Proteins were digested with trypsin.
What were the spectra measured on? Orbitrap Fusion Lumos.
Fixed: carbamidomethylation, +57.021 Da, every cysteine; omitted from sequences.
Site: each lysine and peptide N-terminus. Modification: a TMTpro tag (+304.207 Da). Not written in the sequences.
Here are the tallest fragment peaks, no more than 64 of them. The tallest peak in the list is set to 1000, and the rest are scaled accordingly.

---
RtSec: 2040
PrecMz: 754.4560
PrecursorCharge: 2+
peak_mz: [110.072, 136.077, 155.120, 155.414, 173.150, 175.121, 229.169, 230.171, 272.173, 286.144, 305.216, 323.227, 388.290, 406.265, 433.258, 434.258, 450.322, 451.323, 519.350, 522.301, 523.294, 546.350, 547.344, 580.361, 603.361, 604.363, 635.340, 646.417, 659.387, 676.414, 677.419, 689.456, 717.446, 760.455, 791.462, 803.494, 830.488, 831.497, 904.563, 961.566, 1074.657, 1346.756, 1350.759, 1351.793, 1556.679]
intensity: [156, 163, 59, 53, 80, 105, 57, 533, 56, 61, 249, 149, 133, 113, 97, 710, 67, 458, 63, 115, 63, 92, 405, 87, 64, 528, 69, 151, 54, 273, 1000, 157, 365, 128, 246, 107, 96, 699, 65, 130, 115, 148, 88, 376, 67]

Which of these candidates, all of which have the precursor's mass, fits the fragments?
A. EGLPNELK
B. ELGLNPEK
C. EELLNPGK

Answer: B
Counting the matched b and y ions gives 4 for A, 11 for B and 3 for C.

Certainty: secure, 99%
Fragment annotation: y3 (677.42), b1 (434.26), b5 (831.50), b3 (604.36), y1 (451.32), b2 (547.34), b4 (717.45), cleaved tag (305.22), y4 (791.46), a4 (689.46), y6 (961.57), y7 (1074.66), a1 (406.27), a5 (803.49), y2 (580.36), a2 (519.35)